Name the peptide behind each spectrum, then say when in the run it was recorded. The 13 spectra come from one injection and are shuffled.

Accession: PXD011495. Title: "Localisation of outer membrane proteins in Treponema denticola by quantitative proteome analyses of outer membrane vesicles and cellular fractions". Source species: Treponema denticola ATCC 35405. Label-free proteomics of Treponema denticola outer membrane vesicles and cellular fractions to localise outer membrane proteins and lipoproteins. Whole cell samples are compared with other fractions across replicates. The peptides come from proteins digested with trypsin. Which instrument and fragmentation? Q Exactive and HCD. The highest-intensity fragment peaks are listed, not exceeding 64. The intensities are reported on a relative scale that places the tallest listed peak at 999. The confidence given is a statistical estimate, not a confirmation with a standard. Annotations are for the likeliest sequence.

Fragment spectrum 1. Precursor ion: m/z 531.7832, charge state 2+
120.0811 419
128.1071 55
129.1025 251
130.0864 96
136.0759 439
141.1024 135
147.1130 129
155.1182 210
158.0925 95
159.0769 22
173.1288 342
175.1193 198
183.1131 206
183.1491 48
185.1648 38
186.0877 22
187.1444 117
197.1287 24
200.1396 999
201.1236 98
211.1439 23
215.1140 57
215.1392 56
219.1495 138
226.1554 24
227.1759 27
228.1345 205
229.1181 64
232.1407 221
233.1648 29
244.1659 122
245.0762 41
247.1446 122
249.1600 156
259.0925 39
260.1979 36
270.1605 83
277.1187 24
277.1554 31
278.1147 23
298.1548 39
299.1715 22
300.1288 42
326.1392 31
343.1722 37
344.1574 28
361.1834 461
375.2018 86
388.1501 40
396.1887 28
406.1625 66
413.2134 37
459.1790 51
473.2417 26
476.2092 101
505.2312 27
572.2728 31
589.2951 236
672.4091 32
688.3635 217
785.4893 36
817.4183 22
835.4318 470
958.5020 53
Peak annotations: 120.0811 F immonium; 158.0925 y_1-17; 175.1193 y_1; 200.1396 a_2; 201.1236 int(ID-28); 215.1140 y_2-17; 219.1495 int(FV-28); 228.1345 b_2; 229.1181 int(ID); 232.1407 y_2; 245.0762 int(DE); 247.1446 int(FV); 343.1722 y_3-18; 344.1574 y_3-17; 361.1834 y_3; 375.2018 b_3; 459.1790 y_4-17; 476.2092 y_4; 572.2728 y_5-17; 589.2951 y_5; 688.3635 y_6; 817.4183 y_7-18; 835.4318 y_7
Possible peptides:
1) NIFVIDEGR, almost certain
Elution time: 62.1 minutes

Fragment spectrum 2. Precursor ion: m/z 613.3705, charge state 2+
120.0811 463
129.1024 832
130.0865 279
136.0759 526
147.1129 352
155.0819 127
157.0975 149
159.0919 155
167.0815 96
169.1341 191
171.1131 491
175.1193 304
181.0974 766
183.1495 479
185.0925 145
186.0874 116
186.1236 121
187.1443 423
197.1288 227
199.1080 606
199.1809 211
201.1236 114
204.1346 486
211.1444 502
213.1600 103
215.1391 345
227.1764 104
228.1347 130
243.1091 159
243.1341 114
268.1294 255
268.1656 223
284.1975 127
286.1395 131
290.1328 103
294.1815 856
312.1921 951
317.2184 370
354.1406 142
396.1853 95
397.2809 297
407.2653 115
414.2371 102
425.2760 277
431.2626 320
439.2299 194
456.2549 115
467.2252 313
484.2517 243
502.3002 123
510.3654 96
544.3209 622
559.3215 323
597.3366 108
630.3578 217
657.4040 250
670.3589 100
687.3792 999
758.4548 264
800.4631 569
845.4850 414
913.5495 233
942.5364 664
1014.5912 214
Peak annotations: 171.1131 b_2; 175.1193 y_1; 284.1975 b_3; 414.2371 y_9-18^2+; 544.3209 y_6; 657.4040 y_7; 758.4548 y_8; 845.4850 y_9; 942.5364 y_10
Possible peptides:
1) LGIPSTIGGVVGR, almost certain
Elution time: 70.0 minutes

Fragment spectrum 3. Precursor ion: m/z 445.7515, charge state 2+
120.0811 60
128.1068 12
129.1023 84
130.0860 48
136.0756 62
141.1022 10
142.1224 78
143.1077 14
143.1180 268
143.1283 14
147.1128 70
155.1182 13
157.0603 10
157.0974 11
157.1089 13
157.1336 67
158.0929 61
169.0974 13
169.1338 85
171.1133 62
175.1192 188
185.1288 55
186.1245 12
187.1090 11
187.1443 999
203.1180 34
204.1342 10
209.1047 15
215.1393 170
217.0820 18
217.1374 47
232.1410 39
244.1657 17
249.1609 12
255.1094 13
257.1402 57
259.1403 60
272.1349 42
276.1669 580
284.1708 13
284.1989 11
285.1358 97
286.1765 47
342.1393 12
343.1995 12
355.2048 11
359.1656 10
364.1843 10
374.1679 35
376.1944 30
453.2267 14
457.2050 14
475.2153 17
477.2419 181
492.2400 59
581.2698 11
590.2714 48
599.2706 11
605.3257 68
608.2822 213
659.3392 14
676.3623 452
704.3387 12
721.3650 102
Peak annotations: 157.1089 y_1-18; 157.1336 int(IA-28); 158.0929 y_1-17; 175.1192 y_1; 185.1288 int(IA); 187.1443 a_2; 215.1393 b_2; 217.0820 int(TD); 259.1403 y_2-17; 276.1669 y_2; 286.1765 b_3; 374.1679 y_3-17; 475.2153 y_4-17; 492.2400 y_4; 605.3257 y_5; 659.3392 y_6-17; 676.3623 y_6
Possible peptides:
1) TIAITDTR, highly likely
Elution time: 35.5 minutes

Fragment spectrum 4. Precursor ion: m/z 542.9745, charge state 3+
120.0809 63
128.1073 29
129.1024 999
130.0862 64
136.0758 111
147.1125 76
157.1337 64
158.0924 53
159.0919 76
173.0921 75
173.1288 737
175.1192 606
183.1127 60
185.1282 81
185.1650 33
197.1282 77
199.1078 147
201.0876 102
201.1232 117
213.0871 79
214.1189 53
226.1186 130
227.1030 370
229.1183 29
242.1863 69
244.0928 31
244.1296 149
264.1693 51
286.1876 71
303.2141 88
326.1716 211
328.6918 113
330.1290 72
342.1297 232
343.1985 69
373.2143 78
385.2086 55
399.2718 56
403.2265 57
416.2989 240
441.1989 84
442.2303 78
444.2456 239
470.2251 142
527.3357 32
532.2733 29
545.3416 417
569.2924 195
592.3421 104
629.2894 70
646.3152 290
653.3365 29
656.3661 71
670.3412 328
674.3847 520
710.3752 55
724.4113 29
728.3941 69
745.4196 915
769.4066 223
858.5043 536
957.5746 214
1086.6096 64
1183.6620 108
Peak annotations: 157.1337 int(LA-28); 158.0924 y_1-17; 173.0921 int(AE-28); 173.1288 a_2; 175.1192 y_1; 183.1127 b_2-18; 185.1282 int(LA); 199.1078 int(PE-28); 201.0876 int(AE); 201.1232 b_2; 213.0871 int(DP); 227.1030 int(PE); 229.1183 int(EV); 242.1863 int(IK); 244.1296 int(KD); 264.1693 y_4-18^2+; 286.1876 y_2-17; 303.2141 y_2; 326.1716 int(PEV); 328.6918 y_5-18^2+; 330.1290 int(AEE); 342.1297 int(DPE); 373.2143 y_6^2+; 385.2086 b_7^2+; 399.2718 y_3-17; 416.2989 y_3; 441.1989 int(DPEV); 444.2456 b_4; 470.2251 int(KDPE); 527.3357 y_4-18; 545.3416 y_4; 592.3421 y_10^2+; 670.3412 b_6; 674.3847 y_5; 728.3941 y_6-17; 745.4196 y_6; 769.4066 b_7; 858.5043 y_7; 957.5746 y_8; 1086.6096 y_9; 1183.6620 y_10
Possible peptides:
1) SIKDPEVLAEELKR, almost certain
Elution time: 53.9 minutes

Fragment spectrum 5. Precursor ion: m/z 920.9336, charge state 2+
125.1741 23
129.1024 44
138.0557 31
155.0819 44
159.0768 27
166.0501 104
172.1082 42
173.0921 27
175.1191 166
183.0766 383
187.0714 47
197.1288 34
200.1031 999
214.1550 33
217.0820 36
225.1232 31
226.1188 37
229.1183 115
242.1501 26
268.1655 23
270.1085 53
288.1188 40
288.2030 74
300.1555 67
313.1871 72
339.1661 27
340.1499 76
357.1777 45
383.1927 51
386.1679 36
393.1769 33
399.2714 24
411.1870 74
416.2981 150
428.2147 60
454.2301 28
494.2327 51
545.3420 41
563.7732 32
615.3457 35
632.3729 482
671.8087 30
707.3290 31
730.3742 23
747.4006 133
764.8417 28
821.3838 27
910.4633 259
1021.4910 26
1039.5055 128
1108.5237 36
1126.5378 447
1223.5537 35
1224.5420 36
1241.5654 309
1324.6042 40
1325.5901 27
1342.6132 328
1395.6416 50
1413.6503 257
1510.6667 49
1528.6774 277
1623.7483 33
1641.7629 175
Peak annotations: 155.0819 int(AT-18); 159.0768 int(DA-28); 172.1082 a_2; 173.0921 int(AT); 175.1191 y_1; 183.0766 b_2-17; 187.0714 int(DA); 200.1031 b_2; 214.1550 int(QL-28); 217.0820 int(TD); 229.1183 int(LD); 242.1501 int(QL); 270.1085 int(DAT-18); 288.1188 int(DAT); 288.2030 y_2; 300.1555 int(LDA); 313.1871 b_3; 357.1777 int(QLD); 399.2714 y_3-17; 411.1870 b_4-17; 416.2981 y_3; 428.2147 b_4; 545.3420 y_4; 563.7732 y_9^2+; 615.3457 y_5-17; 632.3729 y_5; 671.8087 y_11^2+; 707.3290 y_12^2+; 730.3742 y_6-17; 747.4006 y_6; 764.8417 y_13^2+; 821.3838 y_14^2+; 910.4633 y_7; 1021.4910 y_8-18; 1039.5055 y_8; 1108.5237 y_9-18; 1126.5378 y_9; 1223.5537 y_10-18; 1224.5420 y_10-17; 1241.5654 y_10; 1324.6042 y_11-18; 1325.5901 y_11-17; 1342.6132 y_11; 1395.6416 y_12-18; 1413.6503 y_12; 1510.6667 y_13-18; 1528.6774 y_13; 1623.7483 y_14-18; 1641.7629 y_14
Possible peptides:
1) AQLDATDSEYDSEKLR, almost certain
Elution time: 41.3 minutes

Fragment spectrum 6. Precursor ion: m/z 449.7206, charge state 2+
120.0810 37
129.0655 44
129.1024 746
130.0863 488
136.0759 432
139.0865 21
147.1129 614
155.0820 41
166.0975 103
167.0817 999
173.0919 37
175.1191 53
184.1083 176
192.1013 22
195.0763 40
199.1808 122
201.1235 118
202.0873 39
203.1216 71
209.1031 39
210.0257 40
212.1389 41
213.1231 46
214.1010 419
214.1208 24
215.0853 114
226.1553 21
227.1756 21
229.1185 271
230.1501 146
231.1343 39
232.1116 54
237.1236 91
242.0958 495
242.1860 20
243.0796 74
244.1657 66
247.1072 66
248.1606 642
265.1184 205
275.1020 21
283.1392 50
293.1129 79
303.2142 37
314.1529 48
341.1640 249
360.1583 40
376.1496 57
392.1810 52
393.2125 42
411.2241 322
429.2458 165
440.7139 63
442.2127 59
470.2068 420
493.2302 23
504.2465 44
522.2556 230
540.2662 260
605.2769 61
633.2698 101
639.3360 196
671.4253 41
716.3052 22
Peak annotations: 129.1024 y_1-18; 130.0863 y_1-17; 136.0759 Y immonium; 147.1129 y_1; 201.1235 int(VE-28); 229.1185 int(VE); 230.1501 y_2-18; 231.1343 y_2-17; 232.1116 a_2; 237.1236 int(YT-28); 242.0958 b_2-18; 243.0796 b_2-17; 247.1072 int(YT-18); 248.1606 y_2; 265.1184 int(YT); 275.1020 int(EY-18); 293.1129 int(EY); 341.1640 b_3-18; 360.1583 int(MVE); 392.1810 int(VEY); 393.2125 y_3-18; 411.2241 y_3; 440.7139 p-18^2+; 470.2068 b_4-18; 493.2302 int(VEYT); 522.2556 y_4-18; 540.2662 y_4; 633.2698 b_5-18; 639.3360 y_5
Possible peptides:
1) QMVEYTK, almost certain
Elution time: 27.9 minutes

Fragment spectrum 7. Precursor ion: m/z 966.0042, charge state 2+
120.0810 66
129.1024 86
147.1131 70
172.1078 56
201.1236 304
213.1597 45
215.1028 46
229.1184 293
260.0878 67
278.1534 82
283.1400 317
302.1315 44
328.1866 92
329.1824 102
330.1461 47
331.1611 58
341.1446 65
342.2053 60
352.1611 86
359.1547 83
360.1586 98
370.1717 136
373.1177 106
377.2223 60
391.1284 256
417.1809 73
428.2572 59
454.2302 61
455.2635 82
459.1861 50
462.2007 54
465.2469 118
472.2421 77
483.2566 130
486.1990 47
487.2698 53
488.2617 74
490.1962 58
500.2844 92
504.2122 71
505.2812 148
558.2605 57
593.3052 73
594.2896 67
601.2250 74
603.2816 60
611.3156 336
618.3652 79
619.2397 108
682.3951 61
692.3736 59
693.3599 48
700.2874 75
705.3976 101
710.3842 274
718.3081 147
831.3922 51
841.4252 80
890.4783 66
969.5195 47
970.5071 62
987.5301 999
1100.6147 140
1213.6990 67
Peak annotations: 129.1024 y_1-18; 147.1131 y_1; 201.1236 a_2; 213.1597 int(VL); 215.1028 int(DV); 229.1184 b_2; 260.0878 int(GSD); 278.1534 y_2; 283.1400 int(PGQ); 328.1866 int(DVL); 329.1824 int(QSL); 359.1547 int(GSDV); 360.1586 b_3; 370.1717 int(PGQS); 377.2223 y_3; 391.1284 int(MGSD); 417.1809 b_4; 483.2566 int(PGQSL); 486.1990 b_5-18; 487.2698 y_4-18; 504.2122 b_5; 505.2812 y_4; 601.2250 b_6-18; 611.3156 int(PGQSLQ); 618.3652 y_5; 619.2397 b_6; 705.3976 y_6; 718.3081 b_7; 831.3922 b_8; 890.4783 y_8; 969.5195 y_9-18; 970.5071 y_9-17; 987.5301 y_9; 1100.6147 y_10; 1213.6990 y_11
Possible peptides:
1) DLMGSDVLIPGQSLQVMK, almost certain
Elution time: 78.6 minutes

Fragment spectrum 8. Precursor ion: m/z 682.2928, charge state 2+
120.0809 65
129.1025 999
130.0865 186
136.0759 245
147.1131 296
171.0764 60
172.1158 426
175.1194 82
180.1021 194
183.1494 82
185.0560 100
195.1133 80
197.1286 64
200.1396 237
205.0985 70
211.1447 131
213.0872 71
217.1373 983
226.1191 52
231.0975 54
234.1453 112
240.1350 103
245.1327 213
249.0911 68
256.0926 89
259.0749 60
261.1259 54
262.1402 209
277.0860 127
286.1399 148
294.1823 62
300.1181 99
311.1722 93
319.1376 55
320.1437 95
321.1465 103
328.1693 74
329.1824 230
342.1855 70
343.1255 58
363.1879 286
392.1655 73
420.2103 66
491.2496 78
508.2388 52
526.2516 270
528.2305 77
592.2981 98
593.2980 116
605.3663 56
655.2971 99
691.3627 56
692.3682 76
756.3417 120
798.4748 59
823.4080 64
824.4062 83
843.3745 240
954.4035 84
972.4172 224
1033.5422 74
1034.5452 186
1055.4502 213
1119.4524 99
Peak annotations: 129.1025 y_1-18; 130.0865 y_1-17; 136.0759 Y immonium; 147.1131 y_1; 217.1373 a_2; 245.1327 b_2; 262.1402 y_2; 328.1693 b_3-64; 363.1879 y_3; 392.1655 b_3; 508.2388 y_4-18; 526.2516 y_4; 655.2971 y_5; 756.3417 y_6; 843.3745 y_7; 954.4035 y_8-18; 972.4172 y_8; 1055.4502 y_9-64; 1119.4524 y_9
Possible peptides:
1) MLM[Oxidation]ESTEYTDK, almost certain
Probable second peptide in the scan: AKEPLMVTAGESK [z=2] - 200.1396 b_2; 234.1453 y_2; 329.1824 b_3; 420.2103 y_4; 491.2496 y_5; 592.2981 y_6; 691.3627 y_7
Elution time: 35.3 minutes

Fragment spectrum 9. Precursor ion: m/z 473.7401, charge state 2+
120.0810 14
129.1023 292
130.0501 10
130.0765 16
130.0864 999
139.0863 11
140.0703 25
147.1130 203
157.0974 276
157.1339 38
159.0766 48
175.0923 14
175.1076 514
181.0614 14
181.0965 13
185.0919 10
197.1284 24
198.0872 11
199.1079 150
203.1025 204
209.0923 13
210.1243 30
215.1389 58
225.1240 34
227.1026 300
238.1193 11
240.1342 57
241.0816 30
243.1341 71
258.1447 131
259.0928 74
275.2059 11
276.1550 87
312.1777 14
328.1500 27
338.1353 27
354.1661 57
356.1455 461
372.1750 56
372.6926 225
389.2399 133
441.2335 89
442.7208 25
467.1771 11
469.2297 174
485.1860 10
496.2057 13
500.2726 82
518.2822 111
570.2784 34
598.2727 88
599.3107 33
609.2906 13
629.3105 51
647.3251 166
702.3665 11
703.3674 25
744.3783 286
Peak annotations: 129.1023 y_1-18; 130.0864 y_1-17; 147.1130 y_1; 175.1076 a_2; 181.0965 int(TP-18); 185.0919 b_2-18; 199.1079 int(TP); 203.1025 b_2; 209.0923 int(PE-18); 215.1389 int(EL-28); 225.1240 int(EL-18); 227.1026 int(PE); 241.0816 int(EE-18); 243.1341 int(EL); 258.1447 y_2-18; 259.0928 int(EE); 276.1550 y_2; 328.1500 int(TPE); 338.1353 int(PEE-18); 354.1661 int(EEL-18); 356.1455 int(PEE); 372.1750 int(EEL); 372.6926 y_6^2+; 389.2399 y_3; 469.2297 int(PEEL); 500.2726 y_4-18; 518.2822 y_4; 598.2727 int(PEELE); 629.3105 y_5-18; 647.3251 y_5; 744.3783 y_6
Possible peptides:
1) TTPEELEK, almost certain
Elution time: 27.0 minutes

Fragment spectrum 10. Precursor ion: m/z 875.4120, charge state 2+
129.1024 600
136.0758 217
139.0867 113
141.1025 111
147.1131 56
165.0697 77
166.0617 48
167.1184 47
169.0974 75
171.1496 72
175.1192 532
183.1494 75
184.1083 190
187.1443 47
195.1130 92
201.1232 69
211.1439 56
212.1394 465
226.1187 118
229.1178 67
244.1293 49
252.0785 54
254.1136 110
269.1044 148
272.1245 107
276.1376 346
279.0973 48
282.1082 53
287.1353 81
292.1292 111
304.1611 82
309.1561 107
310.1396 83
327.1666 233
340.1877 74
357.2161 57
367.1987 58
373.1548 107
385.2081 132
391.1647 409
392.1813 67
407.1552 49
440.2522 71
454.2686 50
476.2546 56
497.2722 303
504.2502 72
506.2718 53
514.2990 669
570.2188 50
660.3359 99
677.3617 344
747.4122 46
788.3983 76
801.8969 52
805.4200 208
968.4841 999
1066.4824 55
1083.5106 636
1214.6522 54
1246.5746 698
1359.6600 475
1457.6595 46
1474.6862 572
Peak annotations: 136.0758 Y immonium; 175.1192 y_1; 183.1494 int(PI-28); 201.1232 int(DL-28); 211.1439 int(PI); 212.1394 b_2-64; 229.1178 int(DL); 244.1293 int(KD); 276.1376 b_2; 279.0973 int(YD); 287.1353 y_2-17; 292.1292 int(YQ); 304.1611 y_2; 327.1666 b_3-64; 340.1877 int(PIE); 357.2161 int(KDL); 373.1548 b_3-18; 391.1647 b_3; 392.1813 int(DLY); 407.1552 int(DYQ); 440.2522 b_4-64; 476.2546 a_4; 497.2722 y_4-17; 504.2502 b_4; 514.2990 y_4; 570.2188 int(YDYQ); 660.3359 y_5-17; 677.3617 y_5; 788.3983 y_6-17; 801.8969 y_12^2+; 805.4200 y_6; 968.4841 y_7; 1066.4824 y_8-17; 1083.5106 y_8; 1246.5746 y_9; 1359.6600 y_10; 1457.6595 y_11-17; 1474.6862 y_11
Possible peptides:
1) M[Oxidation]KDLYDYQYPIER, almost certain
Elution time: 53.2 minutes

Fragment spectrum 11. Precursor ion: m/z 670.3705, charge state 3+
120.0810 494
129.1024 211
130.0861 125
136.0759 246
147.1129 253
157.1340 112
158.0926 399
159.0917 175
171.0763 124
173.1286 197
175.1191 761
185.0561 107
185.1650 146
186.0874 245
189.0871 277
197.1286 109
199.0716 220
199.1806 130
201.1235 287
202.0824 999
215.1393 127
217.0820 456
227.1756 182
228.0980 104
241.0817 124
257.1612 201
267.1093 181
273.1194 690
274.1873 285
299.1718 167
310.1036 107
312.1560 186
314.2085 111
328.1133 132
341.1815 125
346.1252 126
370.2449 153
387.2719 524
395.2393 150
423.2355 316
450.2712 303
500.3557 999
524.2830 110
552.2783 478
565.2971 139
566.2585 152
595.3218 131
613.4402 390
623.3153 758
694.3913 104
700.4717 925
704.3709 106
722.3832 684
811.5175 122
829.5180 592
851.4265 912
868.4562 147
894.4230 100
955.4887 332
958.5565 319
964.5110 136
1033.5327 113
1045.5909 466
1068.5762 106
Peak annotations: 158.0926 y_1-17; 173.1286 int(IS-28); 175.1191 y_1; 189.0871 int(SE-28); 199.0716 int(SE-18); 199.1806 int(II-28); 201.1235 int(IS); 217.0820 int(SE); 227.1756 int(II); 257.1612 y_2-17; 267.1093 int(HE); 274.1873 y_2; 314.2085 int(SII); 328.1133 int(SEE-18); 346.1252 int(SEE); 370.2449 y_3-17; 387.2719 y_3; 395.2393 a_4; 423.2355 b_4; 500.3557 y_4; 524.2830 a_5; 552.2783 b_5; 595.3218 a_6; 613.4402 y_5; 623.3153 b_6; 694.3913 a_7; 700.4717 y_6; 704.3709 b_7-18; 722.3832 b_7; 829.5180 y_7; 851.4265 b_8; 868.4562 b_16^2+; 958.5565 y_8; 964.5110 b_9; 1033.5327 b_10-18; 1045.5909 y_9
Possible peptides:
1) TALHEAVEISEESIILVR, almost certain
Elution time: 76.9 minutes

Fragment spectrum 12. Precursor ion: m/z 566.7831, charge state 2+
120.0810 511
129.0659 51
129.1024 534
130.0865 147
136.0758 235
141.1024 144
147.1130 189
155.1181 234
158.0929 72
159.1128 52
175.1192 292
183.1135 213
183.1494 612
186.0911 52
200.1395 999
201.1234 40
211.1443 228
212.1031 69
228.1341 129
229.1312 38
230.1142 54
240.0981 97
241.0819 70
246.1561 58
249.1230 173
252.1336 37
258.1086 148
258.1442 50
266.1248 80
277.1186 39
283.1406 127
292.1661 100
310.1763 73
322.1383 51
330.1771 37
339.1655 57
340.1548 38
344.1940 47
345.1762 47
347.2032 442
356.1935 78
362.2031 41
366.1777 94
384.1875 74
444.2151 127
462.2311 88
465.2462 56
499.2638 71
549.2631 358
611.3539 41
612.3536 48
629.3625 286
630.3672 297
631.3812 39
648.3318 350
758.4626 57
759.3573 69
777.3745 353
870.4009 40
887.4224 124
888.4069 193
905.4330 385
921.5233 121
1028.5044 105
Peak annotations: 158.0929 y_1-17; 175.1192 y_1; 200.1395 a_2; 228.1341 b_2; 229.1312 y_2-17; 230.1142 int(QE-28); 240.0981 int(QE-18); 246.1561 y_2; 258.1086 int(QE); 330.1771 y_3-17; 339.1655 b_3-17; 347.2032 y_3; 356.1935 b_3; 462.2311 y_4; 549.2631 y_5; 648.3318 y_6; 759.3573 y_7-18; 777.3745 y_7; 888.4069 y_8-17; 905.4330 y_8
Possible peptides:
1) NIQEVSDTAR, almost certain
Elution time: 28.6 minutes

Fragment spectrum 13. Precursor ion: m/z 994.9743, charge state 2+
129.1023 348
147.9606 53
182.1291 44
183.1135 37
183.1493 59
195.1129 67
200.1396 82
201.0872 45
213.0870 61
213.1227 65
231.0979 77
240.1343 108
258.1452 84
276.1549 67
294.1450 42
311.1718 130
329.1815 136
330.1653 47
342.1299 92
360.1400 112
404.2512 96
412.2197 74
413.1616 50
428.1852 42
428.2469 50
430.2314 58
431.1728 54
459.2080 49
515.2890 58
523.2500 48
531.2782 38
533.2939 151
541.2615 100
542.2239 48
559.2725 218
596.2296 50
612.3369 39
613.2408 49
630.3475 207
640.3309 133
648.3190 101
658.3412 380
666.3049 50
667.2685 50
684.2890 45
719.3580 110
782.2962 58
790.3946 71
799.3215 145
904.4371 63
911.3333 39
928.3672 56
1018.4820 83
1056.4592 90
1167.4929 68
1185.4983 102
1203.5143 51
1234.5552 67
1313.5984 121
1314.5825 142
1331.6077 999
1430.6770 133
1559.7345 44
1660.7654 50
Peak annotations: 129.1023 y_1-18; 182.1291 b_2-18; 183.1135 b_2-17; 200.1396 b_2; 201.0872 int(AE); 213.0870 int(ET-18); 231.0979 int(ET); 258.1452 y_2-18; 276.1549 y_2; 311.1718 b_3-18; 329.1815 b_3; 330.1653 int(TEV); 342.1299 int(ETE-18); 360.1400 int(ETE); 404.2512 y_3; 412.2197 b_4-18; 430.2314 b_4; 459.2080 int(ETEV); 531.2782 a_5; 533.2939 y_4; 541.2615 b_5-18; 542.2239 int(PSENN); 559.2725 b_5; 630.3475 a_6; 640.3309 b_6-18; 648.3190 y_5; 658.3412 b_6; 666.3049 y_12^2+; 719.3580 y_6; 790.3946 y_7; 904.4371 y_8; 1018.4820 y_9; 1234.5552 y_11; 1313.5984 y_12-18; 1314.5825 y_12-17; 1331.6077 y_12; 1430.6770 y_13; 1660.7654 y_15
Possible peptides:
1) KAETEVPSENNAADEKEK, almost certain
Elution time: 22.5 minutes